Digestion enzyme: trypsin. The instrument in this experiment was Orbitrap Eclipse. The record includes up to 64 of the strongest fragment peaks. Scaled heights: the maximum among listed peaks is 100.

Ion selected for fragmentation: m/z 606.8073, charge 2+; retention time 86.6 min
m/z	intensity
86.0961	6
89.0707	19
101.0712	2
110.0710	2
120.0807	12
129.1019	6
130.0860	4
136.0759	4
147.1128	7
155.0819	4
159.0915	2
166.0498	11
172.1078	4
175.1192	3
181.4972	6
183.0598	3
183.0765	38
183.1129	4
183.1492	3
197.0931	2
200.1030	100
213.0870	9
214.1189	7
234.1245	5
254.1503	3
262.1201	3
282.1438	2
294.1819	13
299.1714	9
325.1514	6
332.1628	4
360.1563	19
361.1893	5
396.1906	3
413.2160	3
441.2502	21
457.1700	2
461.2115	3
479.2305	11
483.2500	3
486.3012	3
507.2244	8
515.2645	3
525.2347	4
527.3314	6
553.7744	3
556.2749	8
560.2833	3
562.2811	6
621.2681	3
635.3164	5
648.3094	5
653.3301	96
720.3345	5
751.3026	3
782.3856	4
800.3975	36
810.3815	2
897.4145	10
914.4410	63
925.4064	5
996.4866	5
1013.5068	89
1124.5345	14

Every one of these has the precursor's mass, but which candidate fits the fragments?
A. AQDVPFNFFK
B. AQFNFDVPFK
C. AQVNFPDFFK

C. Count the b and y ions that match: 5 for A, 5 for B and 12 for C.

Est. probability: 99%
Fragment assignments: imm. Q at 101.0712, imm. F at 120.0807, y1-H2O at 129.1019, y1-NH3 at 130.0860, y1 at 147.1128, a2 at 172.1078, b2-NH3 at 183.0765, b2 at 200.1030, int(PD) at 213.0870, int(VN) at 214.1189, int(NF-CO) at 234.1245, int(NF) at 262.1201, b3-NH3 at 282.1438, y2 at 294.1819, b3 at 299.1714, int(FPD) at 360.1563, int(VNF) at 361.1893, b4-NH3 at 396.1906, b4 at 413.2160, y3 at 441.2502, int(FPDF) at 507.2244, y4 at 556.2749, b5 at 560.2833, y9-H2O++ at 562.2811, y5-H2O at 635.3164, y5 at 653.3301, y6-H2O at 782.3856, y6 at 800.3975, y7-NH3 at 897.4145, y7 at 914.4410, y8-NH3 at 996.4866, y8 at 1013.5068, y9-NH3 at 1124.5345